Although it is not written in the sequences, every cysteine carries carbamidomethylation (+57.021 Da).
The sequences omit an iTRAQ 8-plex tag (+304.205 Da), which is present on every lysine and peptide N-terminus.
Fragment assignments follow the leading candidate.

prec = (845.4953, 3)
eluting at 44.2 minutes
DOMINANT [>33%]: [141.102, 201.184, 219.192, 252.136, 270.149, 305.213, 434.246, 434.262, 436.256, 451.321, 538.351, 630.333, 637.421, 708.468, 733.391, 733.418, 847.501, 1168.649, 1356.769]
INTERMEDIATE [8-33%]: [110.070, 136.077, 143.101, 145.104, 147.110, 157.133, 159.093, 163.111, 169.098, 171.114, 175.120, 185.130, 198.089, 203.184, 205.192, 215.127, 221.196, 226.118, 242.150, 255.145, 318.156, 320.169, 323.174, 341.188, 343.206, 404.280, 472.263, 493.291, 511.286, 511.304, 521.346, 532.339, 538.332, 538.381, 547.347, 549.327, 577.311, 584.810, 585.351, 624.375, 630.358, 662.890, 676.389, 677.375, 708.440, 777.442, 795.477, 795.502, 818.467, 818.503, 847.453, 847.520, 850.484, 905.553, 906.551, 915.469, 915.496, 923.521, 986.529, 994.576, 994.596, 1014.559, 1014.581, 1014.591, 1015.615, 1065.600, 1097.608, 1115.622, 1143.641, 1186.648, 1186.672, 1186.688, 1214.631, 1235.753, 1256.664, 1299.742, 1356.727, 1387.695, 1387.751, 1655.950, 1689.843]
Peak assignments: {"242.150": "int ALG", "305.213": "cleaved tag", "434.262": "b1", "451.321": "y1", "511.286": "int PATALG", "538.351": "y2", "547.347": "b2", "637.421": "y3", "676.389": "b3", "708.468": "y4", "733.391": "b4", "795.477": "y5", "905.553": "y6-H2O", "906.551": "y6-H2O isotope", "994.576": "y7", "1014.581": "b7", "1065.600": "y8", "1097.608": "b8-H2O", "1115.622": "b8", "1168.649": "b9-H2O", "1186.672": "b9", "1299.742": "b10", "1356.769": "b11"}
Top hit: EIEGLPATALGLAAQSAVSK
Estimated confidence: 0.99
Modifications: only the fixed ones; Chemical formula: C98[13C]14H192N28[15N]2O35; Calculated mass: 2533.4577 Da; Matched intensity: 35%; Bonds covered: 16 of 19; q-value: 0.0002; Residues the ladder does not order: L5-A7, A14-Q15

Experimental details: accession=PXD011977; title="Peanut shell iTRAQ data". Derived from Arachis hypogaea. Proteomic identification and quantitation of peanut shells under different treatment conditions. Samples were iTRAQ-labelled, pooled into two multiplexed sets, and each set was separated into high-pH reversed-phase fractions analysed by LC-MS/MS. Sample details: run type: fraction series; material: shell; extract: high-pH reversed-phase peptide fraction; itraq channels: mixed treatment conditions. Cleaved with trypsin. The spectra were recorded on TripleTOF 5600.